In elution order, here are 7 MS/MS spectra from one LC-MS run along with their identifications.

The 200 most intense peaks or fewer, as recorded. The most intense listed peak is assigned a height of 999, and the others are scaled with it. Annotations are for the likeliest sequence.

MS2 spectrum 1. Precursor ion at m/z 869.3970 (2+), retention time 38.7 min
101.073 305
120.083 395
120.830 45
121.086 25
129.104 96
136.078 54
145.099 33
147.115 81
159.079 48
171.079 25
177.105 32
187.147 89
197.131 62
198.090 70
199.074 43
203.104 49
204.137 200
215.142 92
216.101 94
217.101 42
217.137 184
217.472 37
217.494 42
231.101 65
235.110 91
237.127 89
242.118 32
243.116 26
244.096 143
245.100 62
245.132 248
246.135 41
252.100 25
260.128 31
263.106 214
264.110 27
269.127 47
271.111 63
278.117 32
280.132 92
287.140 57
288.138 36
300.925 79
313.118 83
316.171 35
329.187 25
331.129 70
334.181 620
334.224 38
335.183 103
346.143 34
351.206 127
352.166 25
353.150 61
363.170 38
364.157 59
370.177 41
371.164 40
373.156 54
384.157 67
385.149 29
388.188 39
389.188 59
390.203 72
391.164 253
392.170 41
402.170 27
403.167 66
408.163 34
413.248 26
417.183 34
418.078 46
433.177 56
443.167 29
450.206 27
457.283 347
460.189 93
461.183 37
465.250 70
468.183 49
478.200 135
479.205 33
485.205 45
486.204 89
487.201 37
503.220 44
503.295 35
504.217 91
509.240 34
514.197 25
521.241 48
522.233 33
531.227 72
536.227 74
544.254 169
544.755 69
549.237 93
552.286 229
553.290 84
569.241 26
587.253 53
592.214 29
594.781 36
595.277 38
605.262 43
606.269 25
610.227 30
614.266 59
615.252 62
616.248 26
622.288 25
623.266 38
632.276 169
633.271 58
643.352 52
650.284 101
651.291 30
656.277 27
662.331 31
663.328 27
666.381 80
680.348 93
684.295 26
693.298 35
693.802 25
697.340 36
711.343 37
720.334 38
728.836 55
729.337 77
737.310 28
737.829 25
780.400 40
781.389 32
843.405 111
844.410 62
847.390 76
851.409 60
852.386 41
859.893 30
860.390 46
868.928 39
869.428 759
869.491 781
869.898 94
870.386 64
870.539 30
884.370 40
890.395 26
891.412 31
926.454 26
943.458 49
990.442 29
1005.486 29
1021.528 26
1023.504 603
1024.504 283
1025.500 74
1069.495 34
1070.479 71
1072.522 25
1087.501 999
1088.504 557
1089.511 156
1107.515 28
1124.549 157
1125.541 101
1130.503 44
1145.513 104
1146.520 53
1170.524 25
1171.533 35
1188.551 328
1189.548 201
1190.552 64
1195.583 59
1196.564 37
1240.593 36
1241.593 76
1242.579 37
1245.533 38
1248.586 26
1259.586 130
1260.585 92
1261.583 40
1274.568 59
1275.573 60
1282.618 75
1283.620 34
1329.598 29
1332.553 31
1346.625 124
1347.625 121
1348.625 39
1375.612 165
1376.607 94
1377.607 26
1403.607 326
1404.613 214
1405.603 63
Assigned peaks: 101.07 immonium Q, 120.08 immonium F, 121.09 immonium F isotope, 129.10 y1-H2O, 136.08 immonium Y, 147.12 y1, 159.08 internal-SA, 198.09 internal-QS-H2O, 204.14 y2, 216.10 internal-QS, 217.10 internal-PM(+15.99)-CO, 235.11 a2, 242.12 internal-SAT-H2O, 244.10 internal-DQ, 245.10 internal-PM(+15.99), 260.13 internal-SAT, 263.11 b2, 264.11 b2 isotope, 269.13 internal-QSA-H2O, 287.14 internal-QSA, 313.12 internal-DQS-H2O, 331.13 internal-DQS, 334.18 y3-NH3, 335.18 y3-NH3 isotope, 351.21 y3, 363.17 a3, 373.16 b3-H2O, 388.19 internal-QSAT, 391.16 b3, 392.17 b3 isotope, 402.17 internal-DQSA, 408.16 internal-PM(+15.99)Y, 417.18 internal-ATPM(+15.99), 450.21 a4, 460.19 b4-H2O, 465.25 y4, 478.20 b4, 479.21 b4 isotope, 521.24 a5, 531.23 b5-H2O, 536.23 internal-PM(+15.99)YQ, 544.25 y9++, 544.76 y9++ isotope, 549.24 b5, 552.29 y5, 553.29 y5 isotope, 594.78 y10++, 595.28 y10++ isotope, 622.29 a6, 632.28 b6-H2O, 650.28 b6, 651.29 b6 isotope, 662.33 y6-H2O, 680.35 y6, 728.84 y13-H2O++, 729.34 b7-H2O, 843.41 y7, 844.41 y7 isotope, 859.89 precursor-H2O++, 860.39 precursor-NH3++, 926.45 y8-CH4SO, 990.44 y8, 1023.50 y9-CH4SO, 1024.50 y9-CH4SO isotope, 1025.50 y9-CH4SO 2nd isotope, 1069.50 y9-H2O, 1070.48 y9-NH3, 1087.50 y9, 1088.50 y9 isotope, 1089.51 y9 2nd isotope, 1124.55 y10-CH4SO, 1171.53 y10-NH3, 1188.55 y10, 1189.55 y10 isotope, 1190.55 y10 2nd isotope, 1195.58 y11-CH4SO, 1241.59 y11-H2O, 1259.59 y11, 1260.59 y11 isotope, 1261.58 y11 2nd isotope, 1282.62 y12-CH4SO, 1283.62 y12-CH4SO isotope, 1329.60 y12-NH3, 1346.63 y12, 1347.63 y12 isotope, 1348.63 y12 2nd isotope
Assignment: FDQSATPM(+15.99)YQSNFGK as its M+1 isotope
Probability correct: 0.98
Not ruled out: none found
PTMs: oxidation on M8
Bonds covered: 13 of 14

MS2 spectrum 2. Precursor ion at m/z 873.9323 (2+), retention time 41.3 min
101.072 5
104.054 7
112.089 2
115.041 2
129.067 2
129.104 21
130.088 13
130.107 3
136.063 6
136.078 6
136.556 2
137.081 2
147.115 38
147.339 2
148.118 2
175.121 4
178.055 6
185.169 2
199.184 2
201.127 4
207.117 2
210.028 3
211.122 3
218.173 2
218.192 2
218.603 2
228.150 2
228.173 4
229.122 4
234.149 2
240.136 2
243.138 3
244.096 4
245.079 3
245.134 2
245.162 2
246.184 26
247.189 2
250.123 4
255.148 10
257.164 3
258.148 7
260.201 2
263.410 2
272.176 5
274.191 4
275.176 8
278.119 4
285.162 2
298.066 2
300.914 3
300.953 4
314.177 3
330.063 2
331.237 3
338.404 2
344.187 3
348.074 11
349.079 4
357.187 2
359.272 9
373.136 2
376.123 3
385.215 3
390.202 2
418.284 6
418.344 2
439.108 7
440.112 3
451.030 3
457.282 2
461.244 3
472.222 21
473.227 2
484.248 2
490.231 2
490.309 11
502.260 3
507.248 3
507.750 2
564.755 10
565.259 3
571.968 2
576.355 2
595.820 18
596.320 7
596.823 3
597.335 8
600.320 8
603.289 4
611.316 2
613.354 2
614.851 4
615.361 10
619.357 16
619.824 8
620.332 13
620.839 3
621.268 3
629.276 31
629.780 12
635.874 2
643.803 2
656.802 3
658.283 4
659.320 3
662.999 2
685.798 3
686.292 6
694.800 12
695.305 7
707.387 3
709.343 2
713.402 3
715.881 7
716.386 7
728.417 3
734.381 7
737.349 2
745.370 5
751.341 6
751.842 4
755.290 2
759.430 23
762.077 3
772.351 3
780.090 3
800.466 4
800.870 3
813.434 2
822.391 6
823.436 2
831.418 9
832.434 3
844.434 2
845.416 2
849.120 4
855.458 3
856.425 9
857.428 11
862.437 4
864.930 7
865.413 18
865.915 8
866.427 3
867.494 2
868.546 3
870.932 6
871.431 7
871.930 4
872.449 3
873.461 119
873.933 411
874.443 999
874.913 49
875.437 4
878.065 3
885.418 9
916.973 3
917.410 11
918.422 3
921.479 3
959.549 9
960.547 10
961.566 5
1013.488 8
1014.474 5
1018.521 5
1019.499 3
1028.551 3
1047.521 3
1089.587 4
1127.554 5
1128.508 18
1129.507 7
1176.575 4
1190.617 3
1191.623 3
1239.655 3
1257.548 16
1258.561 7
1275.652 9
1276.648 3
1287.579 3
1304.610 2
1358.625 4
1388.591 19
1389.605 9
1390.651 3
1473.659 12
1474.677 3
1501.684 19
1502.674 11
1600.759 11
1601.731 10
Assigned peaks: 101.07 immonium Q, 104.05 immonium M, 112.09 immonium R-NH3, 129.10 y1-H2O, 130.09 y1-NH3, 130.11 y1-H2O isotope, 147.12 y1, 148.12 y1 isotope, 211.12 b2-NH3, 228.15 b2, 228.17 y2-H2O, 244.10 internal-EN, 245.08 internal-EN(+0.98), 245.13 internal-ML, 246.18 y2, 247.19 y2 isotope, 357.19 b3, 359.27 y3, 376.12 internal-DEM, 472.22 b4, 473.23 b4 isotope, 490.31 y4, 507.25 b9++, 507.75 b9++ isotope, 564.76 b10++, 565.26 b10++ isotope, 619.36 y5, 629.28 b11++, 629.78 b11++ isotope, 658.28 b6, 685.80 b12-H2O++, 686.29 b12-NH3++, 694.80 b12++, 695.31 b12++ isotope, 734.38 y6, 751.34 b13++, 751.84 b13++ isotope, 755.29 b7-NH3, 800.87 b14++, 844.43 y7-H2O, 845.42 y7-NH3, 862.44 y7, 864.93 precursor-H2O++, 865.41 precursor-NH3++, 865.92 precursor-NH3++ isotope, 873.93 precursor++, 885.42 b8, 1013.49 b9, 1089.59 y9, 1128.51 b10, 1129.51 b10 isotope, 1257.55 b11, 1258.56 b11 isotope, 1275.65 y11, 1276.65 y11 isotope, 1388.59 b12, 1389.61 b12 isotope, 1390.65 y12, 1501.68 b13, 1600.76 b14
Assignment: AREN(+0.98)GENIQDEMLVK
Probability correct: 0.99
Not ruled out: none found
PTMs: deamidation on N4
Precursor error: +14.1 ppm
Bonds covered: 11 of 14

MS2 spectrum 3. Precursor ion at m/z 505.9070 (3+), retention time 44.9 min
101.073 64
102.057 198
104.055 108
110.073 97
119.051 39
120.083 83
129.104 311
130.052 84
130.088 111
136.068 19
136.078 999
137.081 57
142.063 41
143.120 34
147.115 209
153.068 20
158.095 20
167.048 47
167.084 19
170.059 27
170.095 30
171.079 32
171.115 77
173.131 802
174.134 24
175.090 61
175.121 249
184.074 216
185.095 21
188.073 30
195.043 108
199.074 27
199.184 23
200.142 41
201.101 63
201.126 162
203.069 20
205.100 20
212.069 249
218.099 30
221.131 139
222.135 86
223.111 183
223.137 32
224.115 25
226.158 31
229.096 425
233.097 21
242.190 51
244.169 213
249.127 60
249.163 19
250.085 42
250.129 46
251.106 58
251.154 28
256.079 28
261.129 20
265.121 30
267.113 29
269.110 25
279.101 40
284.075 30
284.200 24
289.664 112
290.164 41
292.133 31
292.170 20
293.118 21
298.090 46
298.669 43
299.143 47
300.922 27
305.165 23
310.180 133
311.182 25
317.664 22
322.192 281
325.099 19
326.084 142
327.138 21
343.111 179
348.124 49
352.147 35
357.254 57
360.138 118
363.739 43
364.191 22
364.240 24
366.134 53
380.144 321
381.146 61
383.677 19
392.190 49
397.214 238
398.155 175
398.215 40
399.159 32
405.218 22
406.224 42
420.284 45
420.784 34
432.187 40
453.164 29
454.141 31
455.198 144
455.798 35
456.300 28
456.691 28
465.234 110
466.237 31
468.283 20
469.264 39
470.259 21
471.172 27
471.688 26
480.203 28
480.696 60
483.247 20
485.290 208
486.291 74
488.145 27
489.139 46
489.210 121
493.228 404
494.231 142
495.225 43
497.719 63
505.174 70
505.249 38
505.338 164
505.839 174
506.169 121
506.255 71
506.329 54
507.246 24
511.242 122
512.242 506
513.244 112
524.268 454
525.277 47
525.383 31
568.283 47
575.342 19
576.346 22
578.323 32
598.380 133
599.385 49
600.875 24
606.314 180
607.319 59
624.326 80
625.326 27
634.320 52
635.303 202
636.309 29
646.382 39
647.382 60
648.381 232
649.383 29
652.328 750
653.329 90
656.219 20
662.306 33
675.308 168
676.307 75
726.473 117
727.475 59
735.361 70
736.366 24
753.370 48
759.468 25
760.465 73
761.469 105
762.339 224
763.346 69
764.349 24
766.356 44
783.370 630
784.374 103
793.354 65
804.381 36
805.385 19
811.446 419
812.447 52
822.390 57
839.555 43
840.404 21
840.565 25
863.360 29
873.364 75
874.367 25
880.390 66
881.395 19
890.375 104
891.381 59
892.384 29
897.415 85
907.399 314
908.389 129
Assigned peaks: 102.06 a1, 104.06 immonium M, 110.07 immonium H, 129.10 y1-H2O, 130.09 y1-NH3, 136.08 immonium Y, 137.08 immonium Y isotope, 147.12 y1, 233.10 a2, 292.17 y2-H2O, 310.18 y2, 311.18 y2 isotope, 348.12 internal-SYD-H2O, 364.24 internal-HLL, 366.13 internal-SYD, 380.14 b3-H2O, 381.15 b3-H2O isotope, 397.21 y3, 398.16 b3, 398.22 y3 isotope, 399.16 b3 isotope, 483.25 a4, 493.23 b4-H2O, 494.23 y4-H2O, 511.24 b4, 512.24 y4, 513.24 y4 isotope, 606.31 b5-H2O, 607.32 b5-H2O isotope, 624.33 b5, 625.33 b5 isotope, 675.31 y5, 676.31 y5 isotope, 735.36 b6-H2O, 736.37 b6-H2O isotope, 753.37 b6, 762.34 y6, 763.35 y6 isotope, 764.35 y6 2nd isotope, 822.39 b7-H2O, 840.40 b7
Assignment: EMHLLESYDSYK as its M+1 isotope
Probability correct: 0.99
Not ruled out: none found
PTMs: none
Bonds covered: 9 of 11

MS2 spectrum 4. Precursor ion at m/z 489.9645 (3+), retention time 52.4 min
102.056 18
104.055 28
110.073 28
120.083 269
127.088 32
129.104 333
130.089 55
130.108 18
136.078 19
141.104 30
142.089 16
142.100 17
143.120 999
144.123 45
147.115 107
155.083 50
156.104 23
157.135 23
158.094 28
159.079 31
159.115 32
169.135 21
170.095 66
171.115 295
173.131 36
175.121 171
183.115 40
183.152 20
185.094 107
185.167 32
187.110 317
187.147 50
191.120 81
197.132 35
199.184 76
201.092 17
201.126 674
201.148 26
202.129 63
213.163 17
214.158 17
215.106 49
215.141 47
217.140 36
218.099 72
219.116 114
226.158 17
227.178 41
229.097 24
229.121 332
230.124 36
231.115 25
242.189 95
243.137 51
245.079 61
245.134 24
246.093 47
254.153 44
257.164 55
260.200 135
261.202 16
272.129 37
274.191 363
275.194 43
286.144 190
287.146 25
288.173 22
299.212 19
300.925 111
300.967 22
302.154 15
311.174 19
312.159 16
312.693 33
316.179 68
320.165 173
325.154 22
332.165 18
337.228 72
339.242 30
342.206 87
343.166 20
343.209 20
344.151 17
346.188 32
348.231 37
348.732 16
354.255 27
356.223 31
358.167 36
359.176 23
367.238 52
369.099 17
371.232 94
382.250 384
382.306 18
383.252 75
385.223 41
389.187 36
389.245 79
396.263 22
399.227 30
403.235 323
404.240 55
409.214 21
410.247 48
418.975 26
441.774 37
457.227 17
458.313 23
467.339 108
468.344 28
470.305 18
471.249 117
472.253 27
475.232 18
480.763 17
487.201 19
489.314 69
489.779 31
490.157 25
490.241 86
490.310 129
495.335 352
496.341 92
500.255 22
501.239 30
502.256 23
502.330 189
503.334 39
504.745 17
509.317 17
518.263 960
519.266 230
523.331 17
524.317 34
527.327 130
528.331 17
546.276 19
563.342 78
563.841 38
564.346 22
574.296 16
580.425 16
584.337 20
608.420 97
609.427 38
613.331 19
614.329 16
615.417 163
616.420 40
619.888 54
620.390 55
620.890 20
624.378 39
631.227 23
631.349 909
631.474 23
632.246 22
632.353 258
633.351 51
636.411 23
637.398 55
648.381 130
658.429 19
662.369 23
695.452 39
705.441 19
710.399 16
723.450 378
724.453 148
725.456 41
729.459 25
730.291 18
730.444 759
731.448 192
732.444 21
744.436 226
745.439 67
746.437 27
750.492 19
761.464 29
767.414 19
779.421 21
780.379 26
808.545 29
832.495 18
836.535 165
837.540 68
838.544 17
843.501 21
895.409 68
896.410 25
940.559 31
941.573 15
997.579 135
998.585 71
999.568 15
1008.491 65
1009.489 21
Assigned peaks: 102.06 immonium E, 127.09 internal-GP-CO, 155.08 internal-GP, 158.09 y1-NH3, 169.14 internal-PV-CO, 175.12 y1, 185.17 internal-VI-CO, 197.13 internal-PV, 199.18 internal-II-CO, 201.13 a2, 202.13 a2 isotope, 213.16 internal-VI, 227.18 internal-II, 229.12 b2, 230.12 b2 isotope, 242.19 internal-IK, 245.08 internal-DE, 254.15 internal-GPV, 257.16 y2-NH3, 274.19 y2, 275.19 y2 isotope, 299.21 internal-IKG, 312.69 b6++, 316.18 y5++, 342.21 b3, 343.21 b3 isotope, 344.15 internal-DEV, 358.17 internal-LDE, 367.24 internal-GPVI, 382.25 internal-KGPV, 383.25 internal-KGPV isotope, 385.22 y3-H2O, 396.26 internal-IKGP, 403.24 y3, 404.24 y3 isotope, 470.31 b4, 471.25 internal-ILDE, 472.25 internal-ILDE isotope, 500.26 y4-H2O, 501.24 y4-NH3, 509.32 b5-H2O, 518.26 y4, 519.27 y4 isotope, 524.32 b10-NH3++, 527.33 b5, 528.33 b5 isotope, 563.34 y10++, 563.84 y10++ isotope, 564.35 y10++ 2nd isotope, 619.89 y11++, 620.39 y11++ isotope, 620.89 y11++ 2nd isotope, 624.38 b6, 631.35 y5, 632.35 y5 isotope, 633.35 y5 2nd isotope, 695.45 a7, 705.44 b7-H2O, 723.45 b7, 724.45 b7 isotope, 725.46 b7 2nd isotope, 744.44 y6, 745.44 y6 isotope, 746.44 y6 2nd isotope, 808.55 a8, 836.54 b8, 837.54 b8 isotope, 838.54 b8 2nd isotope, 843.50 y7, 940.56 y8, 997.58 y9, 998.59 y9 isotope
Assignment: DIIKGPVILDEVR as its M+1 isotope
Probability correct: 0.99
Not ruled out: none found
PTMs: none
Bonds covered: 11 of 12

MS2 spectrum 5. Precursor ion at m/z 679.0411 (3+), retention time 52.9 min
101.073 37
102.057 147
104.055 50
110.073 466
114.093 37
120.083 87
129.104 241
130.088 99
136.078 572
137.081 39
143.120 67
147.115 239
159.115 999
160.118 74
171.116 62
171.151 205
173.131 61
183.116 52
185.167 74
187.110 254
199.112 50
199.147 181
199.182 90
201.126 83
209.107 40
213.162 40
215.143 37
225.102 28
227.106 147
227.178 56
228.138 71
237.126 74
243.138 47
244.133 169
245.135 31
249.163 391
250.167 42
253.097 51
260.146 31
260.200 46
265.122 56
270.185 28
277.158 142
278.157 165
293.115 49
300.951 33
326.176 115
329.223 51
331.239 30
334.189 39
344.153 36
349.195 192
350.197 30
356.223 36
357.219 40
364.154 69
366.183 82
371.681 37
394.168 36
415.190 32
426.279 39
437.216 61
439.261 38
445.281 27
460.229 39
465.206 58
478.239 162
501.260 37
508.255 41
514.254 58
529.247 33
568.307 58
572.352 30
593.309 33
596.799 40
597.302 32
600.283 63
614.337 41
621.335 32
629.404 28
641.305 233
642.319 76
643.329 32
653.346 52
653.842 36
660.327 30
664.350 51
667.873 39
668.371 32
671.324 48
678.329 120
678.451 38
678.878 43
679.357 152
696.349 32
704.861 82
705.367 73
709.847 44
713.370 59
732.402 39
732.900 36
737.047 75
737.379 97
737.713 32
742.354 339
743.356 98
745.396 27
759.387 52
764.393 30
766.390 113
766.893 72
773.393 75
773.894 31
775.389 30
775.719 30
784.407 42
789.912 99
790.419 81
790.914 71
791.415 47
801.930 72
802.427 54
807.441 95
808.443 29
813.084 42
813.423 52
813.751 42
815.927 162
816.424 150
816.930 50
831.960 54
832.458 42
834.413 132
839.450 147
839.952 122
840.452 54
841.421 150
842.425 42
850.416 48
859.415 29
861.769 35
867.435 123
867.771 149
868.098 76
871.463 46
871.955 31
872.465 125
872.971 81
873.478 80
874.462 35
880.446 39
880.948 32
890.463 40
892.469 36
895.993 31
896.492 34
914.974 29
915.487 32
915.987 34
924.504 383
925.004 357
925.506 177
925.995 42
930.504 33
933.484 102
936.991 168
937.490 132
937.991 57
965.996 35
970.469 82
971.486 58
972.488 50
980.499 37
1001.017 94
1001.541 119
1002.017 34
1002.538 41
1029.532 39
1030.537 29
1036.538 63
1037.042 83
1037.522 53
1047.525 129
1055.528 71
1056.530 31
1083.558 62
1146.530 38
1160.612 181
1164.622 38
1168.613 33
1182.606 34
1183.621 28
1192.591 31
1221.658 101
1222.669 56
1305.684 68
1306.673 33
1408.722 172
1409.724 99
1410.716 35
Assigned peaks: 102.06 immonium E, 129.10 y1-H2O, 130.09 y1-NH3, 136.08 immonium Y, 137.08 immonium Y isotope, 147.12 y1, 159.12 a2, 160.12 a2 isotope, 187.11 b2, 244.13 b3, 245.14 b3 isotope, 260.20 y2, 270.19 internal-VGL, 329.22 a4, 331.24 y3, 357.22 b4, 415.19 internal-DEIG, 445.28 y4, 478.24 internal-GYKE, 629.40 y6, 667.87 y12++, 668.37 y12++ isotope, 732.40 y13++, 732.90 y13++ isotope, 789.91 y14++, 790.42 y14++ isotope, 790.91 y14++ 2nd isotope, 791.42 y14++ 3rd isotope, 839.45 y15++, 839.95 y15++ isotope, 840.45 y15++ 2nd isotope, 895.99 y16++, 896.49 y16++ isotope, 924.50 y17++, 925.00 y17++ isotope, 925.51 y17++ 2nd isotope, 1221.66 y11, 1222.67 y11 isotope
Assignment: SVGLVDEIGYKEDAINALK as its M+1 isotope
Probability correct: 0.90
Not ruled out: none found
PTMs: none
Bonds covered: 12 of 18

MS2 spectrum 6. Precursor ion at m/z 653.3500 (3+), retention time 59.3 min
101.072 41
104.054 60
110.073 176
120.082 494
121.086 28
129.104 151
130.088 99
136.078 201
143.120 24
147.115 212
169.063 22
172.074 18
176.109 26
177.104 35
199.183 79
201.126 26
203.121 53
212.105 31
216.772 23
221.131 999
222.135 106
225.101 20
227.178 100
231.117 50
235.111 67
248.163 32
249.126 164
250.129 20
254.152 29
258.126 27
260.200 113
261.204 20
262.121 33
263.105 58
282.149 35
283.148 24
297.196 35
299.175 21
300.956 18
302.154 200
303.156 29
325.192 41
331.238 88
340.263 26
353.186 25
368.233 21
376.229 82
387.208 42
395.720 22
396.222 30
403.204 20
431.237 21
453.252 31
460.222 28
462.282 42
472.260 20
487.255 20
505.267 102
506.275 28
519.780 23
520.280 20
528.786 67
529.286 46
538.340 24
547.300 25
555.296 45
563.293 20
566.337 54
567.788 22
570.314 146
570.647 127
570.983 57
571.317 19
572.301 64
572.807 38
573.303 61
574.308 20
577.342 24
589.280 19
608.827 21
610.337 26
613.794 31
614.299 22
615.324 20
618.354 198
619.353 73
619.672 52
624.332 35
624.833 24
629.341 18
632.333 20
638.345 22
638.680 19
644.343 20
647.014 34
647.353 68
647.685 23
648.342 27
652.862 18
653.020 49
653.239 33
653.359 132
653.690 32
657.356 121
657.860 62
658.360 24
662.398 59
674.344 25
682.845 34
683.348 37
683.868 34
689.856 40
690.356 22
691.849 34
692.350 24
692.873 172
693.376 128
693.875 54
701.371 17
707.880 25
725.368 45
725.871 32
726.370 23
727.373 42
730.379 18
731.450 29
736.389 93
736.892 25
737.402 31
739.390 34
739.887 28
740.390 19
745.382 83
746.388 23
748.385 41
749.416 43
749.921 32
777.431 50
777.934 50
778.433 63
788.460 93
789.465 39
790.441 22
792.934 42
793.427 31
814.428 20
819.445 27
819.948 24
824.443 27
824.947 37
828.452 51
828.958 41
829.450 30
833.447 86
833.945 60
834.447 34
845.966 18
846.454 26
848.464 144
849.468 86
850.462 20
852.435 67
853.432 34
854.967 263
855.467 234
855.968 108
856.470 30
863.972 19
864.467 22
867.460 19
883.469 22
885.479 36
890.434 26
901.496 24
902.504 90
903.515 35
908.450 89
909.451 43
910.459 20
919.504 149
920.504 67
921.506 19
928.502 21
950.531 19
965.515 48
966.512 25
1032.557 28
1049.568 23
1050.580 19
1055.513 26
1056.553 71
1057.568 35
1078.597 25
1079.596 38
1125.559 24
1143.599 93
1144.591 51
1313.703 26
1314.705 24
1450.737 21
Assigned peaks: 120.08 immonium F, 121.09 immonium F isotope, 129.10 y1-H2O, 130.09 y1-NH3, 136.08 immonium Y, 147.12 y1, 248.16 y2, 487.26 y5-H2O, 505.27 y5, 506.28 y5 isotope, 613.79 b11++, 614.30 b11++ isotope, 618.35 y6, 619.35 y6 isotope, 674.34 b6, 683.87 y13-H2O++, 692.87 y13++, 693.38 y13++ isotope, 693.88 y13++ 2nd isotope, 727.37 b7-H2O, 745.38 b7, 746.39 b7 isotope, 749.42 y14++, 749.92 y14++ isotope, 788.46 y8, 789.47 y8 isotope, 885.48 y9-NH3, 890.43 b8-H2O, 902.50 y9, 903.52 y9 isotope, 908.45 b8, 909.45 b8 isotope, 910.46 b8 2nd isotope, 1032.56 y10-NH3, 1049.57 y10, 1050.58 y10 isotope, 1055.51 b9
Assignment: DSEKLTAYFNGLLEGATK as its M+1 isotope
Probability correct: 0.99
Not ruled out: none found
PTMs: none
Bonds covered: 12 of 17

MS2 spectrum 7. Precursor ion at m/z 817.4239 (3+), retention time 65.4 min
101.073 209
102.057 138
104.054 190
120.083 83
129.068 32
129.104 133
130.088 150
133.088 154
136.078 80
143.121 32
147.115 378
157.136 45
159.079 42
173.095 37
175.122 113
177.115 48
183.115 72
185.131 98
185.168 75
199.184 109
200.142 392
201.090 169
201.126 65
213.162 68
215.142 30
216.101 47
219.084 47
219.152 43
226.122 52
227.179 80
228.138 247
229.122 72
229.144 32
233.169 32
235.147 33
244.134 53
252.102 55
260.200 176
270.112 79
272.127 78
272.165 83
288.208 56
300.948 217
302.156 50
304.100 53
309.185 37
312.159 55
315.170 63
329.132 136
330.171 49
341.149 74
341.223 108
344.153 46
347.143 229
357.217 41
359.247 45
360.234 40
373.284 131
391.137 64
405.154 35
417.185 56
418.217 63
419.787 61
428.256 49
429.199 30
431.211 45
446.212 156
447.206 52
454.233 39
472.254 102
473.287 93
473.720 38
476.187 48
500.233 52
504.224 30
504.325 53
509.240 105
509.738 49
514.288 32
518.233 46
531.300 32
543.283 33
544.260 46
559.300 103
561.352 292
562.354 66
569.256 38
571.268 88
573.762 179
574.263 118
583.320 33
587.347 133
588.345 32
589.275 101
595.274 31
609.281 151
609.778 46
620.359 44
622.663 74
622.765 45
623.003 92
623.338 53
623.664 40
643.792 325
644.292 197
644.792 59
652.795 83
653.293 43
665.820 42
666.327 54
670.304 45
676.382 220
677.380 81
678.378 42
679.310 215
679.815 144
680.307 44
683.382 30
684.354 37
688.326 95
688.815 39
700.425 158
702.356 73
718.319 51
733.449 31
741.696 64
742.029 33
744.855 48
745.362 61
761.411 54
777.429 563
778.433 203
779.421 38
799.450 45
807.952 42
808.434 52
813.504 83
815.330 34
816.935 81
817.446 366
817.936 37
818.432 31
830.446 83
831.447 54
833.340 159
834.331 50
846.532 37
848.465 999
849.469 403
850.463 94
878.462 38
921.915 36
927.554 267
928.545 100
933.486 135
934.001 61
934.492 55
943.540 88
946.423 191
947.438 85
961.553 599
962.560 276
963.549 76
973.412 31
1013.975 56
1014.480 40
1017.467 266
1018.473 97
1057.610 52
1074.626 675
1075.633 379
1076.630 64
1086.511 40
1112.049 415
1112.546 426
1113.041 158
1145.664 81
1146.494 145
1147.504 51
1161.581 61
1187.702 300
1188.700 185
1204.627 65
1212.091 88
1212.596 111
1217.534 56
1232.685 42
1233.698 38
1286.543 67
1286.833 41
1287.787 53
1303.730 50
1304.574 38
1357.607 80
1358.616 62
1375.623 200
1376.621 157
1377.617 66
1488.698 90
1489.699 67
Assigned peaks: 102.06 immonium E, 104.05 immonium M, 129.10 y1-H2O, 130.09 y1-NH3, 147.12 y1, 157.14 internal-IA-CO, 159.08 internal-AS, 173.10 internal-AT, 185.13 internal-IA, 199.18 internal-LL-CO, 201.09 internal-AE, 201.13 internal-ID-CO, 226.12 b2-H2O, 227.18 internal-LL, 229.12 internal-ID, 244.13 b2, 260.20 y2, 272.13 internal-AEA, 272.17 internal-SAL, 302.16 internal-GML, 304.10 internal-DGM, 357.22 b3, 373.28 y3, 417.19 internal-DGML, 454.23 b4-H2O, 472.25 b4, 473.72 b8++, 500.23 b9-H2O++, 504.33 y4, 509.24 b9++, 509.74 b9++ isotope, 561.35 y5, 562.35 y5 isotope, 569.26 b5-H2O, 573.76 b10++, 574.26 b10++ isotope, 609.28 b11++, 609.78 b11++ isotope, 643.79 b12-H2O++, 644.29 b12-H2O++ isotope, 644.79 b12-H2O++ 2nd isotope, 652.80 b12++, 653.29 b12++ isotope, 676.38 y6, 677.38 y6 isotope, 678.38 y6 2nd isotope, 679.31 b13-H2O++, 679.82 b13-H2O++ isotope, 688.33 b13++, 718.32 b6, 744.86 b14++, 745.36 b14++ isotope, 777.43 y7, 778.43 y7 isotope, 815.33 b7-H2O, 830.45 y8-H2O, 831.45 y8-H2O isotope, 833.34 b7, 848.47 y8, 849.47 y8 isotope, 943.54 y9-H2O, 946.42 b8, 961.55 y9, 962.56 y9 isotope, 1017.47 b9, 1018.47 b9 isotope, 1057.61 y10-NH3, 1074.63 y10, 1075.63 y10 isotope, 1076.63 y10 2nd isotope, 1086.51 b21-H2O++, 1145.66 y11, 1146.49 b10, 1147.50 b10 isotope, 1217.53 b11, 1232.69 y12, 1233.70 y12 isotope, 1286.54 b12-H2O, 1303.73 y13, 1304.57 b12, 1357.61 b13-H2O, 1358.62 b13-H2O isotope, 1375.62 b13, 1376.62 b13 isotope, 1377.62 b13 2nd isotope, 1488.70 b14, 1489.70 b14 isotope
Assignment: DKIDDMDIAEASALLATDGMLIK as its M+1 isotope
Probability correct: 0.99
Not ruled out: none found
PTMs: none
Bonds covered: 20 of 22

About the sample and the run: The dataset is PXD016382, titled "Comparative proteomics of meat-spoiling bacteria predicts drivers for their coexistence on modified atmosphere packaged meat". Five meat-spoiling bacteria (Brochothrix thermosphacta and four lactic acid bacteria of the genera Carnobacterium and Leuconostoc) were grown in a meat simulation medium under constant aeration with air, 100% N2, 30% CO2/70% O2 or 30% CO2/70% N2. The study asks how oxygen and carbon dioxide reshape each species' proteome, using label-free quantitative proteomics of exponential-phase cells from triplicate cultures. Sample details: material: bacterial cells; medium: meat simulation medium; time: exponential growth phase. For digestion, trypsin was used. Precursors were fragmented using HCD; instrument: Q Exactive HF-X.